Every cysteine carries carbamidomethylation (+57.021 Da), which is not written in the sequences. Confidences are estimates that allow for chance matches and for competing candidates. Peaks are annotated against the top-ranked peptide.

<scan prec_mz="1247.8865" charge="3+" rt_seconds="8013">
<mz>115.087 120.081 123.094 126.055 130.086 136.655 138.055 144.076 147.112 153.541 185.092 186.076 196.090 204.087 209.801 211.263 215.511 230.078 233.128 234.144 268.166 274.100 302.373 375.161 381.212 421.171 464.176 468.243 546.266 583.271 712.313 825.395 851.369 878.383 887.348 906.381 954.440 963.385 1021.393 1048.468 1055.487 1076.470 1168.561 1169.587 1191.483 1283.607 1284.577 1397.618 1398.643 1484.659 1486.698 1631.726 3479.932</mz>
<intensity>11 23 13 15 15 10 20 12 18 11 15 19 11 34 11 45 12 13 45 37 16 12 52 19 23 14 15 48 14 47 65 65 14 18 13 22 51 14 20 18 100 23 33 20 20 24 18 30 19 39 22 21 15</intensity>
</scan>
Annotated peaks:
147.112 y(1) +K
234.144 y(2) +S
381.212 y(3) +F
468.243 y(4) +S
583.271 y(5) +D
712.313 y(6) +E
825.395 y(7) +L
954.440 y(8) +E
1055.487 y(9) +T
1168.561 y(10) +I
1283.607 y(11) +D
1397.618 y(12) +N
1484.659 y(13) +S
1631.726 y(14) +F
268.166 b(3) +GLP
906.381 b(10)
963.385 b(11) +G
1076.470 b(12) +I
1191.483 b(13) +D
130.086 y(1)-17
878.383 a(10)
230.078 int. ND
274.100 int. SGE
375.161 int. PYGG
421.171 int. SGEF
464.176 int. FSND
120.081 imm(F)
1398.643 y(12) 13C
Call: GLPYGGSCGGGIDGGGSSVTTSGEFSNDITELEDSFSK - confident
Precursor mass error: +2.8 ppm
Explained intensity: 63%
Cleavages seen: 19 of 37
Neutral mass: 3740.638 Da
Order taken from the database: G1-P3, Y4-G10, G14-E24

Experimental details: Species listed for the study: Mus musculus and Rattus norvegicus. Brain or neuron membrane fractions solubilized in CL-91, affinity-purified, run briefly on SDS-PAGE, lanes cut in two sections, in-gel trypsin digest; nanoLC C18, acetic acid/acetonitrile gradient, Orbitrap Elite (CID top10) or Q Exactive HF-X (HCD top25), positive mode. Sample details: material: brain membrane fraction; treatment: none (input membranes); method: Q Exactive HF-X, HCD top25. The enzyme used for digestion was trypsin. Which fragmentation method? HCD.